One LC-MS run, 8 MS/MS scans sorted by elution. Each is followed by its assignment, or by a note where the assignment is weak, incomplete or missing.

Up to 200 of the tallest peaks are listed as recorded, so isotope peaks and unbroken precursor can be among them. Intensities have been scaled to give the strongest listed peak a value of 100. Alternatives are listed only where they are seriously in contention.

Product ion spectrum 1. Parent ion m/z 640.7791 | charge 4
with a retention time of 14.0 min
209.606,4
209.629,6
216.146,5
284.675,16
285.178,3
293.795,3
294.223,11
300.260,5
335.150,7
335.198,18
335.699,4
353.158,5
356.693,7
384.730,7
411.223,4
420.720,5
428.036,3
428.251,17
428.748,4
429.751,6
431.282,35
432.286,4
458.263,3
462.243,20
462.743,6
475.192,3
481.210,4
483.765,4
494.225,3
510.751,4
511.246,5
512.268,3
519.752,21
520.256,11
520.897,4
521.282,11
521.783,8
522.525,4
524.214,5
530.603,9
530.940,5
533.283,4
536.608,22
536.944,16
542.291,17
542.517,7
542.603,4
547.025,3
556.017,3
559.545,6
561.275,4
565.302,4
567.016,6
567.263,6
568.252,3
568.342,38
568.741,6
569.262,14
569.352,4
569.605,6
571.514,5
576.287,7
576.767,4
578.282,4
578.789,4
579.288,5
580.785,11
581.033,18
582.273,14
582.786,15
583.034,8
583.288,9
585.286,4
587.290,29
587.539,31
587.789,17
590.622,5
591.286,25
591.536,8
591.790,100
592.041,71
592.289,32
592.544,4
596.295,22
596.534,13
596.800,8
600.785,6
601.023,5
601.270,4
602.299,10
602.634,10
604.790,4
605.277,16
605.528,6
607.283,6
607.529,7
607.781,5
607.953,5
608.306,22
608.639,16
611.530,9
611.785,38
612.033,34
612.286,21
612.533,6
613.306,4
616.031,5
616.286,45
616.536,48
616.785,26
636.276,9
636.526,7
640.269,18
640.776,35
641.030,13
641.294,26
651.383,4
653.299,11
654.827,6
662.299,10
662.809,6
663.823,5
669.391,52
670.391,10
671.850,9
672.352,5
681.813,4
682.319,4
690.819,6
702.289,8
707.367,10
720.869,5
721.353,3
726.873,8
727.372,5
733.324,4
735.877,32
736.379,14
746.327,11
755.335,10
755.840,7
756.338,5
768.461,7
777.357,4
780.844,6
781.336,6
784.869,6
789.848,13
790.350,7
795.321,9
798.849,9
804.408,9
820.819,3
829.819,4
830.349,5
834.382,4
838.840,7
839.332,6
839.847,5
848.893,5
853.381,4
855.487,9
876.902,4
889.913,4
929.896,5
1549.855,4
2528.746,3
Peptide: ER(+6.02)R(+6.02)EEQT(+79.97)DTS(+79.97)DGESVTHHIR(+6.02), 0.70; else ER(+6.02)R(+6.02)EEQT(+79.97)DT(+79.97)SDGESVTHHIR(+6.02), 0.25
The site of the modification is ambiguous.
Peak annotations (first sequence):
y2 294.223
y3 431.282
y3++ 216.146
y4 568.342
y4++ 284.675
y5 669.391
y5++ 335.198
y6 768.461
y6++ 384.730
y7 855.487
y7++ 428.251
y9++ 521.282
y10++ 578.789
y11++ 662.299
b5++ 356.693
b6++ 420.720
b8++ 568.741
y5-H2O 651.383
y8-H2O++ 483.765
y9-H2O++ 512.268
y11-H3PO4++ 613.306
y11-H2O++ 653.299
y12-H3PO4++ 663.823
y13-H3PO4++ 721.353
b7-H3PO4++ 462.243
b8-H3PO4++ 519.752
prec-H3PO4++++ 616.286
prec-H2O++++ 636.276
prec-NH3++++ 636.526
y4++ isotope 285.178
y5++ isotope 335.699
y7++ isotope 428.748
y3 isotope 432.286
b7-H3PO4++ isotope 462.743
b8-H3PO4++ isotope 520.256
y9++ isotope 521.783
y10++ isotope 579.288
prec-H3PO4++++ isotope 616.536
prec-H3PO4++++ 2nd isotope 616.785
y5 isotope 670.391

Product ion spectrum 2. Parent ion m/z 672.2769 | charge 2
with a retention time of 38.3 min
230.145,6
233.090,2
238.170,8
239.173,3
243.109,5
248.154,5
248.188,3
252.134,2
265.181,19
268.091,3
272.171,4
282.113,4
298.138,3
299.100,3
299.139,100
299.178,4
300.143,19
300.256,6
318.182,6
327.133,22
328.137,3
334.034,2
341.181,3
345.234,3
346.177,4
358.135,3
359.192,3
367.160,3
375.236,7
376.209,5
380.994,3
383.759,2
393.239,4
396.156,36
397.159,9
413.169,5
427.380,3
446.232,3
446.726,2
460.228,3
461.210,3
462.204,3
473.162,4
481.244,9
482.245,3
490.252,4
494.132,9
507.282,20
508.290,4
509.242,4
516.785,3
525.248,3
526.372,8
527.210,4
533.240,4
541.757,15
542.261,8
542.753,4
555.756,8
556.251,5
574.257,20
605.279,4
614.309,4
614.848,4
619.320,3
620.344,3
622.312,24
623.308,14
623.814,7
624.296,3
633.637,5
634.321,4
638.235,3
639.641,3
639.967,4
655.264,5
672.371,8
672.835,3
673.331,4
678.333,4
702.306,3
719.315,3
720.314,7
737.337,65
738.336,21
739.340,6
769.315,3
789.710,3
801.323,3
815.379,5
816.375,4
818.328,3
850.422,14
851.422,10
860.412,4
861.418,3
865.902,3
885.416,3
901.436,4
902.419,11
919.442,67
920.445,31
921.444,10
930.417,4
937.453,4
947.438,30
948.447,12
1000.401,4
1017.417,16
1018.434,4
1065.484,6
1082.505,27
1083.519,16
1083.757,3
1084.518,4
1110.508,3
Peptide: YYS(+79.97)IDDNQNK(+4.03), 0.99
Modified residues: phosphorylation on S3 and a SILAC label on K10
Calculated monoisotopic mass: 1342.5380 Da
Precursor mass error: +0.9 ppm
Peak annotations:
y2 265.181
y3 393.239
y4 507.282
y5 622.312
y6 737.337
y7 850.422
y8 1017.417
b2 327.133
b3 494.132
y2-NH3 248.154
y3-NH3 376.209
y4-NH3 490.252
y5-NH3 605.279
y6-NH3 720.314
y8-H3PO4 919.442
y8-NH3 1000.401
y8-H3PO4++ 460.228
y9-H3PO4 1082.505
y9-H3PO4++ 541.757
b3-H3PO4 396.156
b4-H3PO4 509.242
a2 299.139
internal NQ 243.109
internal DNQ 358.135
internal DDNQ 473.162
a2 isotope 300.143
b2 isotope 328.137
b3-H3PO4 isotope 397.159
y4 isotope 508.290
y9-H3PO4++ isotope 542.261
y6 isotope 738.336
y6 2nd isotope 739.340
y7 isotope 851.422
y8-H3PO4 isotope 920.445
y8-H3PO4 2nd isotope 921.444

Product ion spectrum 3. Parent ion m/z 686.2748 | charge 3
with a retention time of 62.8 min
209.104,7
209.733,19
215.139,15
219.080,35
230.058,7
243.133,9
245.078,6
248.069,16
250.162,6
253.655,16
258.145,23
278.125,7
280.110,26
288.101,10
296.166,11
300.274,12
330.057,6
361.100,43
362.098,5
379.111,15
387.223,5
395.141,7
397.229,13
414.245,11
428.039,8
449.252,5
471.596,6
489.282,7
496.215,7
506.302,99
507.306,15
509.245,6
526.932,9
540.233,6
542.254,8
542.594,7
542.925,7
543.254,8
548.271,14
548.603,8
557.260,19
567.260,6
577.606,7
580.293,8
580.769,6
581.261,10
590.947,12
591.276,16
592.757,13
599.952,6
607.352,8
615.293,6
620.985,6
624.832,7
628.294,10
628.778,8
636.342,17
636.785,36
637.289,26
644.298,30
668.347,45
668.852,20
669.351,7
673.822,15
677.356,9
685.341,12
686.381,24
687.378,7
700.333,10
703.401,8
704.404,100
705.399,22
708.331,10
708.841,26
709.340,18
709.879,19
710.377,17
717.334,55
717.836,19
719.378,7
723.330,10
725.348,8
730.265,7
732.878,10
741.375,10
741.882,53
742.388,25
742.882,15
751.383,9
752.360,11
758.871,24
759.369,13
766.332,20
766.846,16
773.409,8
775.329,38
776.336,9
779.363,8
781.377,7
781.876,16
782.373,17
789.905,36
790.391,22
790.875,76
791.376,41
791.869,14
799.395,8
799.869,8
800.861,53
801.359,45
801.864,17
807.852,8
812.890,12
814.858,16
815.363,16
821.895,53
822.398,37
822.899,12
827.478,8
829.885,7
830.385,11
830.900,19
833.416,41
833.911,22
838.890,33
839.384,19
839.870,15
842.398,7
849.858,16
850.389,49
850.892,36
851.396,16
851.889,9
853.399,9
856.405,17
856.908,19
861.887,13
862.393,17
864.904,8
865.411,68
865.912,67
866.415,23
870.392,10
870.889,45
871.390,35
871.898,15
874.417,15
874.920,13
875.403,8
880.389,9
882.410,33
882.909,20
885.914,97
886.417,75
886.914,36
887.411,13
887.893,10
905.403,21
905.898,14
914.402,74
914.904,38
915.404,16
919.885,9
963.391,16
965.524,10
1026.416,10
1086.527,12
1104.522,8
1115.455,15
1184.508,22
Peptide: MSC(+57.02)FSR(+6.02)PS(+79.97)M(+15.99)S(+79.97)PTPLDR(+6.02), 0.98
Modified residues: carbamidomethylation on C3, a heavy SILAC label on R6, phosphorylation on S8, oxidation on M9, phosphorylation on S10 and a heavy SILAC label on R16
Calculated monoisotopic mass: 2055.8057 Da
Precursor mass error: -1.5 ppm
Peak annotations:
y2 296.166
y4 506.302
y4++ 253.655
y5 607.352
y6 704.404
y12++ 766.332
y13++ 839.870
y14++ 919.885
y15++ 963.391
b2 219.080
b3 379.111
b6 775.329
y4-NH3 489.282
y7-H2O 853.399
y10-H3PO4 1184.508
y10-H3PO4++ 592.757
y11-H3PO4++ 673.822
y12-H3PO4++ 717.334
y13-H3PO4++ 790.875
y14-H3PO4++ 870.889
y15-H3PO4++ 914.402
b3-H2O 361.100
internal SC(+57.02)F 395.141
internal FSR(+6.02) 397.229
internal C(+57.02)FSR(+6.02) 557.260
y4 isotope 507.306
y12-H3PO4++ isotope 717.836
b6 isotope 776.336
y13-H3PO4++ isotope 791.376
y14-H3PO4++ isotope 871.390
y14-H3PO4++ 2nd isotope 871.898
y15-H3PO4++ isotope 914.904
y15-H3PO4++ 2nd isotope 915.404

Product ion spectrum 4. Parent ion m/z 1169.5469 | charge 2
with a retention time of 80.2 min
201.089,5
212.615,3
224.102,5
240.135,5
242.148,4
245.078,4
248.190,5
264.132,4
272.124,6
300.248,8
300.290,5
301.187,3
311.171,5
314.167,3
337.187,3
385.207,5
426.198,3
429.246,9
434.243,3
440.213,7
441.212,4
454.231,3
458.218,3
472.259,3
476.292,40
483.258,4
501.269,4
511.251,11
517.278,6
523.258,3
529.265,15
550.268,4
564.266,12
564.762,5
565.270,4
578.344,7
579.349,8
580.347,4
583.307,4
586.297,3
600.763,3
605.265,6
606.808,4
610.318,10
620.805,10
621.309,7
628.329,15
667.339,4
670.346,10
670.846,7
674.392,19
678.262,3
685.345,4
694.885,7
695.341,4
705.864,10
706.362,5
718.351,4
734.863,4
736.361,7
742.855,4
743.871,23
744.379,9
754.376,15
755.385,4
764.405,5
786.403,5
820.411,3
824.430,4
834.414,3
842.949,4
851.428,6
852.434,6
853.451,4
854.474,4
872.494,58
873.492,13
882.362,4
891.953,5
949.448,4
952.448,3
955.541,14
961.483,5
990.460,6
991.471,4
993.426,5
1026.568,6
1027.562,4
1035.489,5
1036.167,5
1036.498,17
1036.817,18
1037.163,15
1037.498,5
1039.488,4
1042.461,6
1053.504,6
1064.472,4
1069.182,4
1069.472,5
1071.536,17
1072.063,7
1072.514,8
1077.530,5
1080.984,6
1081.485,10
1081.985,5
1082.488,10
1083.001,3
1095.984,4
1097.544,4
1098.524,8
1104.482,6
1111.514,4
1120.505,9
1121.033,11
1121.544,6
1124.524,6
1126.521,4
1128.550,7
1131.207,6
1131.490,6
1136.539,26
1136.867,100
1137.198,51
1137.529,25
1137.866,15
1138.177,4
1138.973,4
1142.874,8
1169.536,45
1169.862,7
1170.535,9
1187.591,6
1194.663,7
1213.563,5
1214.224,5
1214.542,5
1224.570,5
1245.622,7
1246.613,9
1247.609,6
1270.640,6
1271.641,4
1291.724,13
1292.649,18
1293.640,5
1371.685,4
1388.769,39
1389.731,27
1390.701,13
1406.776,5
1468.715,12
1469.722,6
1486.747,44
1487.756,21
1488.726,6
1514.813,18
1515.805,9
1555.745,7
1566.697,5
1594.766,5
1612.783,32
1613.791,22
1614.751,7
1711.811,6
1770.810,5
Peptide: GSLAEAVGS(+79.97)PPPAAT(+79.97)PTPTPPTR(+6.02), 0.98
Modified residues: phosphorylation on S9, phosphorylation on T15 and a heavy SILAC label on R23
Calculated monoisotopic mass: 2337.0750 Da
Precursor mass error: +1.8 ppm
Peak annotations:
y4 476.292
y6 674.392
y8 872.494
y9 1053.504
y12 1292.649
y13++ 695.341
y14 1486.747
y14++ 743.871
b5 458.218
b6 529.265
b7 628.329
b8 685.345
b13 1214.542
y8-H2O 854.474
y9-H3PO4 955.541
y9-H2O 1035.489
y10-H3PO4 1026.568
y12-H3PO4 1194.663
y13-H3PO4 1291.724
y13-H2O 1371.685
y14-H3PO4 1388.769
y14-H2O 1468.715
y14-H3PO4++ 694.885
y14-H2O++ 734.863
y15-H3PO4 1555.745
y16-H3PO4 1612.783
y18-H3PO4++ 891.953
b3-H2O 240.135
b4-H2O 311.171
b5-H2O 440.213
b6-H2O 511.251
b7-H2O 610.318
b8-H2O 667.339
b9-H3PO4 754.376
b10-H3PO4 851.428
b14-H3PO4 1187.591
b17-H3PO4 1566.697
a6 501.269
prec++ 1169.536
internal AE 201.089
internal AEA 272.124
internal PPAA 337.187
internal LAEA 385.207
b5-H2O isotope 441.212
b9-H3PO4 isotope 755.385
b10-H3PO4 isotope 852.434
y8 isotope 873.492
y10-H3PO4 isotope 1027.562
y14-H2O isotope 1469.722
y14 isotope 1487.756
y16-H3PO4 isotope 1613.791

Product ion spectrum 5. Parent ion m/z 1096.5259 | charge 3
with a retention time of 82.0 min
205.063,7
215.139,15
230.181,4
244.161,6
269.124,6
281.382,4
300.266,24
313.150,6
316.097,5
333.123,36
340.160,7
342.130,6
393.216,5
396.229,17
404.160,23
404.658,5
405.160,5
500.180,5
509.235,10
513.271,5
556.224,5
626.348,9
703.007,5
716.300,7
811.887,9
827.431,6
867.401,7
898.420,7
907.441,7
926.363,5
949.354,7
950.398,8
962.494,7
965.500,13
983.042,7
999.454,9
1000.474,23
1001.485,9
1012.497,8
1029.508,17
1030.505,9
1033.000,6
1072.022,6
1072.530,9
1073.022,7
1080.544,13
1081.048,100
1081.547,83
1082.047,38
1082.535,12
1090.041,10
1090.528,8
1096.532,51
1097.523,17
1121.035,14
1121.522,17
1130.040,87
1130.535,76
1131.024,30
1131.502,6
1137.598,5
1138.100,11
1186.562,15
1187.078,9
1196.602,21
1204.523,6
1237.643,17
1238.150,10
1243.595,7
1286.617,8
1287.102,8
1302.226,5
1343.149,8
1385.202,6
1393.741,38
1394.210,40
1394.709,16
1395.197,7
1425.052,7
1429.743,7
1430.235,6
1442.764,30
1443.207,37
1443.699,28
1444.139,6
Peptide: M(+15.99)GQAPSQSLLPPAQDQPR(+6.02)S(+79.97)PVPSAFSDQSR(+6.02), 0.90
Modified residues: oxidation on M1, a heavy SILAC label on R18, phosphorylation on S19 and a heavy SILAC label on R30
Calculated monoisotopic mass: 3286.5481 Da
Precursor mass error: +2.4 ppm
Peak annotations:
y3 396.229
y9 1000.474
y11 1196.602
y14++ 811.887
y18++ 1033.000
y20++ 1130.040
y21++ 1186.562
y23++ 1286.617
b2 205.063
b3 333.123
b4 404.160
b7 716.300
b10 1029.508
y10-NH3 1082.535
y15-NH3++ 867.401
y20-H3PO4++ 1081.048
y20-H2O++ 1121.035
y20-NH3++ 1121.522
y21-H3PO4++ 1137.598
y23-H3PO4++ 1237.643
y26-H3PO4++ 1393.741
b3-CH4SO 269.124
b3-NH3 316.097
b4-CH4SO 340.160
b9-H2O 898.420
b10-CH4SO 965.500
prec-H2O+++ 1090.528
internal PSQ 313.150
internal PPAQD 509.235
internal PSQSLL 626.348
b4 isotope 405.160
y9 isotope 1001.485
b10 isotope 1030.505
y20-H3PO4++ isotope 1081.547
y20-H3PO4++ 2nd isotope 1082.047
y20++ isotope 1130.535
y21-H3PO4++ isotope 1138.100
y23-H3PO4++ isotope 1238.150

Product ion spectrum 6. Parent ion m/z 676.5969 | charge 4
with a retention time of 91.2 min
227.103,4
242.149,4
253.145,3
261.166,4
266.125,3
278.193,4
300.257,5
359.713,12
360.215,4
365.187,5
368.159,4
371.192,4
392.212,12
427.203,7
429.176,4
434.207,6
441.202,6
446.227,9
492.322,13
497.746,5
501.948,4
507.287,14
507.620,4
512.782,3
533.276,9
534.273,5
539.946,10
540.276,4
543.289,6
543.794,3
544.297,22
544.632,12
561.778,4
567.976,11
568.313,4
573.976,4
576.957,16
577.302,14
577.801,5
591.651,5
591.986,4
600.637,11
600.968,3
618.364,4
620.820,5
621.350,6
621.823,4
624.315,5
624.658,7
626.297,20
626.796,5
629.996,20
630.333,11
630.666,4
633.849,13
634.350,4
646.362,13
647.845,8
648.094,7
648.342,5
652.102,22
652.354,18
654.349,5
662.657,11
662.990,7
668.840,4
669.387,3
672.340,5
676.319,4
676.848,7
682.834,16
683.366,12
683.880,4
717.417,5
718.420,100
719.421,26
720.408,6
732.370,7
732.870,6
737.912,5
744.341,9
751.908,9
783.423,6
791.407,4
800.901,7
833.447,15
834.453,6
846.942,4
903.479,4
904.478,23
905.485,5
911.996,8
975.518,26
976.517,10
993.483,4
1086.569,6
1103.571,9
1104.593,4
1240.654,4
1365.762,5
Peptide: R(+6.02)SDS(+79.97)VIHLQEIVHQAADPETLPR(+6.02), 0.95; else R(+6.02)S(+79.97)DSVIHLQEIVHQAADPETLPR(+6.02), 0.05
The site of the modification is ambiguous.
Modified residues: a heavy SILAC label on R1, phosphorylation on S4 and a heavy SILAC label on R23
Calculated monoisotopic mass: 2702.3580 Da
Precursor mass error: +0.2 ppm
Peak annotations (first sequence):
y2 278.193
y4 492.322
y6 718.420
y6++ 359.713
y7 833.447
y8 904.478
y9 975.518
y10 1103.571
y11 1240.654
y11++ 620.820
y14++ 791.407
y16++ 911.996
b3 365.187
b6 744.341
b7++ 441.202
b8++ 497.746
b9++ 561.778
b10++ 626.297
b11++ 682.834
b12++ 732.370
b13++ 800.901
b13+++ 534.273
b14+++ 576.957
b15+++ 600.637
b16+++ 624.315
b17++ 993.483
b17+++ 662.657
y2-NH3 261.166
y10-NH3 1086.569
y10-H2O++ 543.289
y15-NH3++ 846.942
y16-NH3++ 903.479
b4-H3PO4 434.207
b5-H3PO4 533.276
b6-H3PO4 646.362
b7-H3PO4 783.423
b7-H3PO4++ 392.212
b9-H3PO4++ 512.782
b10-H3PO4++ 577.302
b11-H3PO4++ 633.849
b12-H3PO4 1365.762
b13-H3PO4++ 751.908
prec-H3PO4++++ 652.102
prec-NH3++++ 672.340
internal PE 227.103
internal LQ 242.149
internal HQ 266.125
internal LQE 371.192
y6++ isotope 360.215
y10-H2O++ isotope 543.794
b10-H3PO4++ isotope 577.801
b15+++ isotope 600.968
b10++ isotope 626.796
b11-H3PO4++ isotope 634.350
prec-H3PO4++++ isotope 652.354
b17+++ isotope 662.990
y6 isotope 719.421
b12++ isotope 732.870
y7 isotope 834.453
y8 isotope 905.485
y9 isotope 976.517

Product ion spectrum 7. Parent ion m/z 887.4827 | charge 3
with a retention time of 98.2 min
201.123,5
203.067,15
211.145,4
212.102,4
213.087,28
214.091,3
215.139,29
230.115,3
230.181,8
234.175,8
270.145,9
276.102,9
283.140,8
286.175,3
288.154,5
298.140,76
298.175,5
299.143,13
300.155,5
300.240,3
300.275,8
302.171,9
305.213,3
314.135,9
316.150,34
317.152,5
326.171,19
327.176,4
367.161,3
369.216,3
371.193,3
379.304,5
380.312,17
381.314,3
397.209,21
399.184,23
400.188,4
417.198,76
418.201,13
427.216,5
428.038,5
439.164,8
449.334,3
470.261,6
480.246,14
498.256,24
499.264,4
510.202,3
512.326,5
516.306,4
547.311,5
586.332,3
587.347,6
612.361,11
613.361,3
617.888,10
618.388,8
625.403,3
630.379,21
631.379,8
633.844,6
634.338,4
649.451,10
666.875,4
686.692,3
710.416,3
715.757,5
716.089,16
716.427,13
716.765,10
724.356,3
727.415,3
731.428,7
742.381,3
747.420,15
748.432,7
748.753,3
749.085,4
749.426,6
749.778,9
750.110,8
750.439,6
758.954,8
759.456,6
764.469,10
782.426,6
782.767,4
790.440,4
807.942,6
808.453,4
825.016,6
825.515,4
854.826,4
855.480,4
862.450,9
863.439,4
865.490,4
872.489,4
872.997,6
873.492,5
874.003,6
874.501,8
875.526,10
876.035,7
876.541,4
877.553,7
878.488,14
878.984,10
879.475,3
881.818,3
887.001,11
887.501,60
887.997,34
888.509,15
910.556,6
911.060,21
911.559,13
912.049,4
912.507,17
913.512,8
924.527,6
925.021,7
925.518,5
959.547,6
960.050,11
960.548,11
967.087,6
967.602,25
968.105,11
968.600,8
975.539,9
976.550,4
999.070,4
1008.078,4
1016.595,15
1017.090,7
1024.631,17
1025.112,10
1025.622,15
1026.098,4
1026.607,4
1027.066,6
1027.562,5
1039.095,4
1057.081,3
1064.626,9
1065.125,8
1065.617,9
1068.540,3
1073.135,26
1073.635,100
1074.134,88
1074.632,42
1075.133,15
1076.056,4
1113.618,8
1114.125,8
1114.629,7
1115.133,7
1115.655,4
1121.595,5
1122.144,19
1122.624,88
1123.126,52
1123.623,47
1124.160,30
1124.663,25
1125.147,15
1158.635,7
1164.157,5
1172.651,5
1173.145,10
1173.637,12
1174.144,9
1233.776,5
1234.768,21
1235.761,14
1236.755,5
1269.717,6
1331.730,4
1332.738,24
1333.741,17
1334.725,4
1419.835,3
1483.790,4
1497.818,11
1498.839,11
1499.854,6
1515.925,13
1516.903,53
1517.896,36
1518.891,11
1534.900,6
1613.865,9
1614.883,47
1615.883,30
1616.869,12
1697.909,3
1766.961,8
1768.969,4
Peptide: DSITPDIATK(+4.03)PGQPLFLDSIS(+79.97)PK(+4.03)K(+4.03), 0.95
Modified residues: a SILAC label on K10, phosphorylation on S21, a SILAC label on K23 and a SILAC label on K24
Calculated monoisotopic mass: 2659.4263 Da
Precursor mass error: -0.0 ppm
Peak annotations:
y3 380.312
y4 547.311
y6 747.420
y7 862.450
y8 975.539
y11 1332.738
y11++ 666.875
y14 1614.883
y14++ 807.942
y15++ 874.003
y16++ 924.527
y17++ 960.050
y18++ 1016.595
y21++ 1173.145
b2 203.067
b3 316.150
b4 417.198
y4-H3PO4 449.334
y6-H3PO4 649.451
y7-H3PO4 764.469
y8-H3PO4 877.553
y9-H3PO4 1024.631
y11-H3PO4 1234.768
y11-H3PO4++ 617.888
y13-H3PO4 1419.835
y14-H3PO4 1516.903
y14-H3PO4++ 758.954
y15-H3PO4++ 825.016
y15-NH3++ 865.490
y17-H3PO4++ 911.060
y18-H3PO4++ 967.602
y18-NH3++ 1008.078
y19-H3PO4++ 1025.112
y20-H3PO4++ 1073.635
y20-H2O++ 1113.618
y21-H3PO4++ 1124.160
y21-H2O++ 1164.157
b3-H2O 298.140
b4-H2O 399.184
b7-H2O 724.356
a3 288.154
prec-H3PO4+++ 854.826
prec-NH3+++ 881.818
internal SI 201.123
internal PL 211.145
internal PD 213.087
internal IT 215.139
internal K(+4.03)P 230.181
internal TK(+4.03) 234.175
internal PGQ 283.140
internal IAT 286.175
internal DIA 300.155
internal SIT 302.171
internal ATK(+4.03) 305.213
internal TPD 314.135
internal PDI 326.171
internal PDIA 397.209
internal ITPD 427.216
internal PDIAT 498.256
internal PDIATK(+4.03) 630.379
internal PD isotope 214.091
b3-H2O isotope 299.143
b3 isotope 317.152
internal PDI isotope 327.176
y3 isotope 381.314
b4-H2O isotope 400.188
b4 isotope 418.201
internal PDIAT isotope 499.264
y11-H3PO4++ isotope 618.388
internal PDIATK(+4.03) isotope 631.379
y14-H3PO4++ isotope 759.456
y15-H3PO4++ isotope 825.515
y15++ isotope 874.501
y17-H3PO4++ isotope 911.559
y16++ isotope 925.021
y16++ 2nd isotope 925.518
y17++ isotope 960.548
y18-H3PO4++ isotope 968.105
y18-H3PO4++ 2nd isotope 968.600
y8 isotope 976.550
y18++ isotope 1017.090
y19-H3PO4++ isotope 1025.622
y20-H3PO4++ isotope 1074.134
y20-H3PO4++ 2nd isotope 1074.632
y20-H3PO4++ 3rd isotope 1075.133
y20-H2O++ isotope 1114.125
y20-H2O++ 2nd isotope 1114.629
y20-H2O++ 3rd isotope 1115.133
y21-H3PO4++ isotope 1124.663
y21++ isotope 1173.637
y21++ 2nd isotope 1174.144
y11-H3PO4 isotope 1235.761
y11-H3PO4 2nd isotope 1236.755
y11 isotope 1333.741
y14-H3PO4 isotope 1517.896
y14-H3PO4 2nd isotope 1518.891
y14 isotope 1615.883

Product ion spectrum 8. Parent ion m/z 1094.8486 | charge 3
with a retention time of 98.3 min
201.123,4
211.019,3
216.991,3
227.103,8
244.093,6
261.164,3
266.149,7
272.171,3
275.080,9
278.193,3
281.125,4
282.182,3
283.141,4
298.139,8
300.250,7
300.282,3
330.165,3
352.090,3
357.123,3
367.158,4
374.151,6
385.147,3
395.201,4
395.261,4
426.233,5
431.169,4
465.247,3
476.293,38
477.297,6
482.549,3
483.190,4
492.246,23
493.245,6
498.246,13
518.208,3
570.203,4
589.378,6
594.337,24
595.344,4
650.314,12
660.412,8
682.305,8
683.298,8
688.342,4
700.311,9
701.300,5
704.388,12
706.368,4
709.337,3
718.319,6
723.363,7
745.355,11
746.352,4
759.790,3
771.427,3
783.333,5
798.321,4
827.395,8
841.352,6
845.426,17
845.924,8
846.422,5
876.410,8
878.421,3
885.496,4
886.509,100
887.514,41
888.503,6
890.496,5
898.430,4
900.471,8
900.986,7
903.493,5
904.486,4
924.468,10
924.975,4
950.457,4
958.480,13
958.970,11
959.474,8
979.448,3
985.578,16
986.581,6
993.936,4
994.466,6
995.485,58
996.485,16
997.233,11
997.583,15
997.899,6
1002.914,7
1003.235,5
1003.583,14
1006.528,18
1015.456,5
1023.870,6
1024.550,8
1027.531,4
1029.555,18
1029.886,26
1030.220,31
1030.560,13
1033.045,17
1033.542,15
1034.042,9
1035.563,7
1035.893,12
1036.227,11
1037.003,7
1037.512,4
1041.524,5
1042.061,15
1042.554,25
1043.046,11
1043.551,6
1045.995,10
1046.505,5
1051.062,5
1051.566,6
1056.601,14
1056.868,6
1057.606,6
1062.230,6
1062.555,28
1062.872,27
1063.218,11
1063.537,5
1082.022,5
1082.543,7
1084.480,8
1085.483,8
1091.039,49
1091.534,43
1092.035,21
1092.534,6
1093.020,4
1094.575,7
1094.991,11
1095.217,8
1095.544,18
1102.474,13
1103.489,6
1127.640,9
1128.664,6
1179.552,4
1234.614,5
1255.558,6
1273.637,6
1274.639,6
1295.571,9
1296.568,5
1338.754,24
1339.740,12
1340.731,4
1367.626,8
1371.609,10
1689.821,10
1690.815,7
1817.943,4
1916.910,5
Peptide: NC(+57.02)VGSSLPEASPPAPEPSS(+79.97)PNAAVPEAIPTPR(+6.02), 0.95
Modified residues: carbamidomethylation on C2, phosphorylation on S19 and a heavy SILAC label on R32
Calculated monoisotopic mass: 3281.5371 Da
Precursor mass error: -4.0 ppm
Peak annotations:
y2 278.193
y4 476.293
y5 589.378
y6 660.412
y8 886.509
y9 985.578
y10 1056.601
y11 1127.640
y13 1338.754
y16 1689.821
y16++ 845.426
y18++ 958.480
y21++ 1091.039
y24++ 1234.614
b2 275.080
b3 374.151
b4 431.169
b5 518.208
b7 718.319
b10 1015.456
b11 1102.474
b14 1367.626
y2-NH3 261.164
y14-H3PO4++ 704.388
y18-H3PO4 1817.943
y21-H3PO4++ 1042.061
y21-H2O++ 1082.022
y21-NH3++ 1082.543
b3-NH3 357.123
b7-H2O 700.311
b7-NH3 701.300
b11-H2O 1084.480
internal PPA 266.149
internal AIP 282.182
internal PNA 283.141
internal PEA 298.139
internal PSS(+79.97) 352.090
internal PPAPE 492.246
y4 isotope 477.297
internal PPAPE isotope 493.245
y16++ isotope 845.924
y16++ 2nd isotope 846.422
y8 isotope 887.514
y9 isotope 986.581
y10 isotope 1057.606
b11-H2O isotope 1085.483
y21++ isotope 1091.534
y21++ 2nd isotope 1092.035
y21++ 3rd isotope 1092.534
y16 isotope 1690.815

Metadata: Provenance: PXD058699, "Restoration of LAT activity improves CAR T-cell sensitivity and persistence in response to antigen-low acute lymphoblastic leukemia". The biological source of the sample is Homo sapiens. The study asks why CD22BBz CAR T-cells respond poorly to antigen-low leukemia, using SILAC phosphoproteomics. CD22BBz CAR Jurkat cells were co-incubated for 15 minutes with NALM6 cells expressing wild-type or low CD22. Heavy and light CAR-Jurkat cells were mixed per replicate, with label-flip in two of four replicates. Proteolysis: trypsin. Run on Q Exactive HF-X, fragmented with HCD.